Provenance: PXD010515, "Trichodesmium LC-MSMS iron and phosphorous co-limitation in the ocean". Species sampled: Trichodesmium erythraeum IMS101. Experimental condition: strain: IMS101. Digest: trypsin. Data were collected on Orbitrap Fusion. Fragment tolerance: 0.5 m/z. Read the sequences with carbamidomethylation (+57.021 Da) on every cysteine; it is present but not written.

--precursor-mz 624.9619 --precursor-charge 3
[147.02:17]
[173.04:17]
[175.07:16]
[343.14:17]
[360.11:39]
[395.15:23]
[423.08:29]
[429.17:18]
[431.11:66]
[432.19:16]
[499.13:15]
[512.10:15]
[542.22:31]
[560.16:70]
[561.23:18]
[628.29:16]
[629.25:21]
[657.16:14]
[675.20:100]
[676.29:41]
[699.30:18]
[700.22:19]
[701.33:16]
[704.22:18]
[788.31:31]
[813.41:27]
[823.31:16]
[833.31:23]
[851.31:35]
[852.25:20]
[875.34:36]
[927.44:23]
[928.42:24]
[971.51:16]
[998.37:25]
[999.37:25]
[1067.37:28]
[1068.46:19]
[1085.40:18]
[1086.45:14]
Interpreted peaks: 175.07 -> y1, 343.14 -> y3-NH3, 360.11 -> y3, 395.15 -> a4 or y7 2+, 423.08 -> b4, 429.17 -> y8-H2O 2+, 431.11 -> y4, 432.19 -> y4 isotope, 512.10 -> y9 2+, 542.22 -> y5-H2O, 560.16 -> y5, 561.23 -> y5 isotope, 657.16 -> b12 2+ or y6-H2O, 675.20 -> y6, 676.29 -> y6 isotope, 704.22 -> b7-H2O, 788.31 -> y7, 823.31 -> y15 2+ or a8, 833.31 -> b8-H2O, 851.31 -> b8, 852.25 -> b8 isotope, 875.34 -> y8, 998.37 -> b9, 1067.37 -> b10-H2O, 1068.46 -> b10-H2O isotope, 1085.40 -> b10, 1086.45 -> b10 isotope
Sequence: IDGHPTTEFSLDEAANR (confidence 99%)
PTMs: none
Calculated monoisotopic mass: 1871.8650 Da
Precursor error: -0.6 ppm
Explained intensity: 76%
Bonds covered: 9 of 16
Protein: Carboxyl-terminal-processing protease (Tery_1138, Q116S4)
Taxon: Trichodesmium erythraeum
Neutral mass: 1871.864 Da